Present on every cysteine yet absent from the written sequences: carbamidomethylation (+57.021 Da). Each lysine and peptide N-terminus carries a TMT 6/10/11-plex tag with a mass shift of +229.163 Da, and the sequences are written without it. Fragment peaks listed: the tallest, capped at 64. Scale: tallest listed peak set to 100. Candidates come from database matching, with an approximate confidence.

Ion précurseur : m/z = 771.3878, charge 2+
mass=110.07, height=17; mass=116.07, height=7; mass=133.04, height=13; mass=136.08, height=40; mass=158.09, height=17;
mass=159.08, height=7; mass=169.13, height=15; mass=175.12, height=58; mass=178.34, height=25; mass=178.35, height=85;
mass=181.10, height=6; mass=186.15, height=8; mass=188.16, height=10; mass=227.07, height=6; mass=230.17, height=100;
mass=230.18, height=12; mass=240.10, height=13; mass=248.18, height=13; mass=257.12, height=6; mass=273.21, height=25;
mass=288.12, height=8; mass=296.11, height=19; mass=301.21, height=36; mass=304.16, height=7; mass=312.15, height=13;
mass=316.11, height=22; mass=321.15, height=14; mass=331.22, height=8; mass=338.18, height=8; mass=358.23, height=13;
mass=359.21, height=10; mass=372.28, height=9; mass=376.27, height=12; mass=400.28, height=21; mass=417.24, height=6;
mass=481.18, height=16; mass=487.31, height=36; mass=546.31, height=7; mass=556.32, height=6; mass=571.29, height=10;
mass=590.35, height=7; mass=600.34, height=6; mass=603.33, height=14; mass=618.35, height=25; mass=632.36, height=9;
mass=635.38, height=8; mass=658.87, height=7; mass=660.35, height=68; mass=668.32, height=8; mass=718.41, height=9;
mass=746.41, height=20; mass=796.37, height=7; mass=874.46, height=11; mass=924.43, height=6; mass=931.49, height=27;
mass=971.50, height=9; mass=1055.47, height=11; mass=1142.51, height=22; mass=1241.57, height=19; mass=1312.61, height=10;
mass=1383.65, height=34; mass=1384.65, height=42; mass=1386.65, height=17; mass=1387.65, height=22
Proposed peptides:
1. AVSMQQGLCYR (very high)
PTMs: only the fixed ones
Chemical formula: C62[13C]4H109N18[15N]O19S2
Theoretical neutral mass: 1540.7693 Da
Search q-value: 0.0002
Species: Mus musculus
Observed mass: 1540.761 Da
Assignments: 133.04 is immonium C(cam), 136.08 is immonium Y, 158.09 is y1-NH3, 175.12 is y1, 230.17 is cleaved tag, 273.21 is a1, 301.21 is b1, 321.15 is y2-NH3, 338.18 is y2, 372.28 is a2, 400.28 is b2, 481.18 is y3-NH3, 487.31 is b3, 590.35 is a4, 600.34 is b4-H2O, 618.35 is b4, 668.32 is y5, 718.41 is a5, 746.41 is b5, 796.37 is y6, 874.46 is b6, 924.43 is y7, 931.49 is b7, 1055.47 is y8, 1142.51 is y9, 1241.57 is y10

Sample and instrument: The study covers Homo sapiens and Mus musculus. Conditions of this sample: material: patient-derived xenograft tumor; clinical group: ER-positive breast cancer; fraction: 04. Protease used: trypsin. Mass spectrometer: LTQ Orbitrap. Fragmentation method: HCD.